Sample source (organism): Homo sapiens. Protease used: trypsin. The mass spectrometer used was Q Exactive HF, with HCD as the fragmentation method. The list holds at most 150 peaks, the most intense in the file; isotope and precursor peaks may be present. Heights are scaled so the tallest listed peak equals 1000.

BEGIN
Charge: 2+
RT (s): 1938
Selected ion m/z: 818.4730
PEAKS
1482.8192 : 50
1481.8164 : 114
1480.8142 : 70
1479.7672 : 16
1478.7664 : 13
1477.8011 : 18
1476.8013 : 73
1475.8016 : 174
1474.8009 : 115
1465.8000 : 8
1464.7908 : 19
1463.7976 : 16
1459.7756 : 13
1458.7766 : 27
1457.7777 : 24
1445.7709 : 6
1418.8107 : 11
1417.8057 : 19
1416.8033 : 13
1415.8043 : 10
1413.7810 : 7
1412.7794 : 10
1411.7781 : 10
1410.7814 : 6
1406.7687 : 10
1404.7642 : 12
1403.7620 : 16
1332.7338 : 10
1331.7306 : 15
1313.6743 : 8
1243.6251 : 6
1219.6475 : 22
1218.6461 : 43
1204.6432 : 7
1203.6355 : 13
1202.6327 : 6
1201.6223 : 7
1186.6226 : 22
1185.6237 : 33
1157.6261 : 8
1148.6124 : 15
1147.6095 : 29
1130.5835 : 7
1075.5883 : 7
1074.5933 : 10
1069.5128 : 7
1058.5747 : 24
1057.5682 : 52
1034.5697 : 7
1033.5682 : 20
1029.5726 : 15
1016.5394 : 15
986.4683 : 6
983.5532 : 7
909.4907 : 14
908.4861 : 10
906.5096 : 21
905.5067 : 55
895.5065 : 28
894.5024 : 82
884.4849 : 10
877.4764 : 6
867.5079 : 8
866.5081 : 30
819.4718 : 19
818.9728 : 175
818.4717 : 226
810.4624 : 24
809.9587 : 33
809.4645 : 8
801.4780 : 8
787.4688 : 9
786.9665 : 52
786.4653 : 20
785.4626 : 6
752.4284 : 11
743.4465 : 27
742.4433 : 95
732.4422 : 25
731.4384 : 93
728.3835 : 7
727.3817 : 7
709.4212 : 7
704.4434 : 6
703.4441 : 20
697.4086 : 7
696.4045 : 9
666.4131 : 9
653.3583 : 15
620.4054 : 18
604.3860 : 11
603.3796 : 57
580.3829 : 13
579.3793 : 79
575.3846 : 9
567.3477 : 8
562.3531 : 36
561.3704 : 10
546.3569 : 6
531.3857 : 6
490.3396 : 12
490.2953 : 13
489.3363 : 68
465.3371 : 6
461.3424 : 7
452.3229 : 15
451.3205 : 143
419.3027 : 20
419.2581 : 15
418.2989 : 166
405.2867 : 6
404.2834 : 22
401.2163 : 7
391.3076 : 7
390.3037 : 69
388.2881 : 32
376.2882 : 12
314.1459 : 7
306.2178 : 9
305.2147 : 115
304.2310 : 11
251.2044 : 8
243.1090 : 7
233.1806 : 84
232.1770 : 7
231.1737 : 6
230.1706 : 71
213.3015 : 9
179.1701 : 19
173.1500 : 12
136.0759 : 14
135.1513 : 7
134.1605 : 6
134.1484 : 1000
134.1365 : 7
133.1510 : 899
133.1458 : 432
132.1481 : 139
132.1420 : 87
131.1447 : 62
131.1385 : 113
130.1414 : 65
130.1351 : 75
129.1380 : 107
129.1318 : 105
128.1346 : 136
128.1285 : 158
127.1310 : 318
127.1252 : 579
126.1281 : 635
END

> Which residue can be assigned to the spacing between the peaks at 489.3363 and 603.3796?
The gap comes to 114.0433. The residue that fits is asparagine (N), residue mass 114.0429.

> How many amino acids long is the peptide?
8 residues.

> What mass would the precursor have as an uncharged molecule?
Using (m/z − 1.00728) × 2, the mass is 1634.931 Da.

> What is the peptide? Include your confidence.
[TMTpro]-LANQYYQK[TMTpro], probability 99%

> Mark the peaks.
* 126.1281 = reporter ion
* 127.1252 = reporter ion
* 127.1310 = reporter ion
* 128.1285 = reporter ion
* 128.1346 = reporter ion
* 129.1318 = reporter ion
* 129.1380 = reporter ion
* 130.1351 = reporter ion
* 130.1414 = reporter ion
* 131.1385 = reporter ion
* 131.1447 = reporter ion
* 132.1420 = reporter ion
* 132.1481 = reporter ion
* 133.1458 = reporter ion
* 133.1510 = reporter ion
* 134.1484 = reporter ion
* 134.1605 = reporter ion
* 135.1513 = reporter ion
* 136.0759 = Imm-Y
* 243.1090 = internal-NQ
* 305.2147 = whole tag
* 306.2178 = whole tag iso1
* 314.1459 = internal-ANQ
* 390.3037 = a1
* 391.3076 = a1 iso1
* 418.2989 = b1
* 419.3027 = b1 iso1
* 451.3205 = y1
* 452.3229 = y1 iso1
* 461.3424 = a2
* 489.3363 = b2
* 490.3396 = b2 iso1
* 561.3704 = y2-H2O
* 562.3531 = y2-NH3
* 575.3846 = a3
* 579.3793 = y2
* 580.3829 = y2 iso1
* 603.3796 = b3
* 604.3860 = b3 iso1
* 703.4441 = a4
* 704.4434 = a4 iso1
* 731.4384 = b4
* 732.4422 = b4 iso1
* 742.4433 = y3
* 743.4465 = y3 iso1
* 809.4645 = p-H2O++
* 809.9587 = p-NH3++
* 810.4624 = p-NH3++ iso1
* 818.4717 = p++
* 818.9728 = p++ iso1
* 819.4718 = p++ iso2
* 866.5081 = a5
* 867.5079 = a5 iso1
* 877.4764 = b5-NH3
* 894.5024 = b5
* 895.5065 = b5 iso1
* 905.5067 = y4
* 906.5096 = y4 iso1
* 1016.5394 = y5-NH3
* 1029.5726 = a6
* 1033.5682 = y5
* 1034.5697 = y5 iso1
* 1057.5682 = b6
* 1058.5747 = b6 iso1
* 1130.5835 = y6-NH3
* 1147.6095 = y6
* 1148.6124 = y6 iso1
* 1157.6261 = a7
* 1185.6237 = b7
* 1186.6226 = b7 iso1
* 1201.6223 = y7-NH3
* 1202.6327 = y7-NH3 iso1
* 1218.6461 = y7
* 1219.6475 = y7 iso1

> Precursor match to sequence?
m/z calculated: 818.4711. Resulting error: +2.3 ppm.

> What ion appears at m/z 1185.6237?
m/z 1185.6237 corresponds to b7, i.e. the first 7 residues (LANQYYQ), charge 1+.

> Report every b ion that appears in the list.
b1, b2, b3, b4, b5, b6 and b7.